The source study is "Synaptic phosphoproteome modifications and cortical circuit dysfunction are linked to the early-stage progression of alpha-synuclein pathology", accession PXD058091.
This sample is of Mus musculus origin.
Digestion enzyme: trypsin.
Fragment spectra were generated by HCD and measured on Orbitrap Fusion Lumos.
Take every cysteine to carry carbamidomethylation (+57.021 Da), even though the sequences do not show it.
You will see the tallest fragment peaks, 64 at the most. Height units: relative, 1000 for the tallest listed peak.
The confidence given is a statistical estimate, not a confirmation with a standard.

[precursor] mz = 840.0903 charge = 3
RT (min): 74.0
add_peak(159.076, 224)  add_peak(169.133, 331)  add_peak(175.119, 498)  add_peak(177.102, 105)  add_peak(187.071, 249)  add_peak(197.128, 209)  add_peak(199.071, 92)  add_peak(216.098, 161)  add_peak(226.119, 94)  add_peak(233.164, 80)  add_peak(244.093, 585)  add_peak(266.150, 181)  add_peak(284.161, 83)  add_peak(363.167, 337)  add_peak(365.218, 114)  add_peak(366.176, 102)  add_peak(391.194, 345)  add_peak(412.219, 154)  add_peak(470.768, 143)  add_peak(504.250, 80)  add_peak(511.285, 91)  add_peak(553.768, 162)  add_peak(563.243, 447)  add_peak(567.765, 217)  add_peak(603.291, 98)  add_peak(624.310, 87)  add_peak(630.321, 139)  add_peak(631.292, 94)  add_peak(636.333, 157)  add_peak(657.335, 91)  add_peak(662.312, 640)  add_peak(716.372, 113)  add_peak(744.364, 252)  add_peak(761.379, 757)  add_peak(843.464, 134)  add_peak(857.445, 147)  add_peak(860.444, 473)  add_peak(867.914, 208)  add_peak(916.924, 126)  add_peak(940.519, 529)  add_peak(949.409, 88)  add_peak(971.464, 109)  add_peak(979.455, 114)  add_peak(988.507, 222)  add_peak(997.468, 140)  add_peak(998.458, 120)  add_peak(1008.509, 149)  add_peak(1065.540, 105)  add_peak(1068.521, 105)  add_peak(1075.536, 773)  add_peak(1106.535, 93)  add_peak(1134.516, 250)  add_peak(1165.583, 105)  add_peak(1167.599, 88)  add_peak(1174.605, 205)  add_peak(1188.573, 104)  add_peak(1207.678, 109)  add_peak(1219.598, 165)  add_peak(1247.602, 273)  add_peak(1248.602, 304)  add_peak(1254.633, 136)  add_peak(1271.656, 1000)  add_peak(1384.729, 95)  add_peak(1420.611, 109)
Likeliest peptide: DAGFLSYKDHLPVSQVVVGDTDR 0.99
Modified residues: none
Calculated monoisotopic mass: 2517.2500 Da
Mass error: -0.4 ppm
Share of listed intensity explained: 69%
Cleavages seen: 15 of 22
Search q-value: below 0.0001
Source protein: Contactin-associated protein-like 2 (Cntnap2, Q9CPW0)
Residues: 755-777
Observed mass: 2517.249 Da
Residues the ladder does not order: D1-A2, F4-L5, S6-D9, G19-D20, T21-D22
Assignments: 159.08 (a(2)); 169.13 (internal PV-CO); 175.12 (y(1)); 187.07 (b(2)); 197.13 (internal PV); 216.10 (a(3)); 244.09 (b(3)); 266.15 (internal PVS-H2O); 284.16 (internal PVS); 366.18 (internal DHL); 391.19 (y(3)); 412.22 (internal PVSQ); 504.25 (b(5)); 511.29 (internal PVSQV); 563.24 (y(5)); 567.77 (b(10) 2+); 624.31 (b(11) 2+); 636.33 (y(12) 2+); 662.31 (y(6)); 761.38 (y(7)); 860.44 (y(8)); 979.46 (b(9)-H2O); 988.51 (y(9)); 997.47 (b(9)); 1075.54 (y(10)); 1106.54 (b(21)-NH3 2+); 1134.52 (b(10)); 1174.61 (y(11)); 1247.60 (b(11)); 1248.60 (b(11) 13C); 1254.63 (y(12)-NH3); 1271.66 (y(12)); 1384.73 (y(13))